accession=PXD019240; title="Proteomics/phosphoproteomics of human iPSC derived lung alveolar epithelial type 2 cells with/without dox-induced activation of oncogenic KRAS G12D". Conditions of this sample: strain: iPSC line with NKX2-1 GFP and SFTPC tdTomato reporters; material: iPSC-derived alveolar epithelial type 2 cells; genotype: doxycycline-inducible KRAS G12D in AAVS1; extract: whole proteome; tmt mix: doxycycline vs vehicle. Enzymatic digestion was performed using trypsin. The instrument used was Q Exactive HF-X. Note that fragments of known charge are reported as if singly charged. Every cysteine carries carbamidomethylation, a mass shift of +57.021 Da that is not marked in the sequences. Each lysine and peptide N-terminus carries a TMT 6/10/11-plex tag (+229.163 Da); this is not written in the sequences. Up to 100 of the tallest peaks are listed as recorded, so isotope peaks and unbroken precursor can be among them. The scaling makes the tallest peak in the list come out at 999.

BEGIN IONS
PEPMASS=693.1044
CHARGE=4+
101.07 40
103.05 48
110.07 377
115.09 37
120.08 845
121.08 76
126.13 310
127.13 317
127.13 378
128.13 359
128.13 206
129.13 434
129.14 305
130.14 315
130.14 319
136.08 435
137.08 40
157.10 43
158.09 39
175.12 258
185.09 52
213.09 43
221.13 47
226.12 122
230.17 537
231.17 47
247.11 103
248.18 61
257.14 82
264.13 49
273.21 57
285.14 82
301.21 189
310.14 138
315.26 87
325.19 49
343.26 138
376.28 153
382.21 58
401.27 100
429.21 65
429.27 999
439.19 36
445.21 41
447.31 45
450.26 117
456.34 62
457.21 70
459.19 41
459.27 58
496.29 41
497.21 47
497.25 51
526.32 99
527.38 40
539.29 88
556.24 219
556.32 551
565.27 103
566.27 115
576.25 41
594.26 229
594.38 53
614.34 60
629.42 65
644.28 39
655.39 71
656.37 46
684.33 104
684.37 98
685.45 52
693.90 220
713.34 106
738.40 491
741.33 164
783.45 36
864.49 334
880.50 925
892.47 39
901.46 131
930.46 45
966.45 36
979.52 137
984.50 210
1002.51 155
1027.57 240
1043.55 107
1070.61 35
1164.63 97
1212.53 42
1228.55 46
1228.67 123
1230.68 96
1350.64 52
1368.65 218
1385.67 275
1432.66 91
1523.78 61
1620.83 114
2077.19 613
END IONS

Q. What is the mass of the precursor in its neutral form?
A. M = (m/z − 1.00728) × 4 = 2768.388 Da.

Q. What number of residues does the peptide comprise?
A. Its length is 25 residues.

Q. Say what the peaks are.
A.
175.12: y1
459.27: y5
556.32: y6
655.39: y7
783.45: y8
880.50: y9
1027.57: y10
1164.63: y11
1523.78: y16
1620.83: y17
301.21: b1
429.27: b2
526.32: b3
738.40: b5
901.46: b6
1002.51: b7
158.09: y1-17
539.29: y6-17
984.50: b7-18
273.21: a1
401.27: a2
157.10: internal PS-28
185.09: internal PS
213.09: internal PD
226.12: internal QP
257.14: internal HF-28
285.14: internal HF
310.14: internal PPD
325.19: internal PQV
382.21: internal QVPG
457.21: internal PSGSGA
101.07: immonium Q
110.07: immonium H
120.08: immonium F
136.08: immonium Y
230.17: cleaved tag
126.13: reporter
127.13: reporter
127.13: reporter
128.13: reporter
128.13: reporter
129.13: reporter
129.14: reporter
130.14: reporter
130.14: reporter
121.08: immonium F iso1
137.08: immonium Y iso1
231.17: cleaved tag iso1

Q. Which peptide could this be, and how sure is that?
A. AQPPDYTFPSGSGAHFPQVPGGAVR
Match probability: 99%
Other contenders: nothing close

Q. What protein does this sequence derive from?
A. Phosphatidylinositol 4-kinase type 2-alpha (PI4K2A, Q9BTU6), residues 13 to 37.

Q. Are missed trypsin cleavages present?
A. None present.

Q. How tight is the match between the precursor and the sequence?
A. The calculated value is m/z 693.1041, and the resulting error is +0.4 ppm.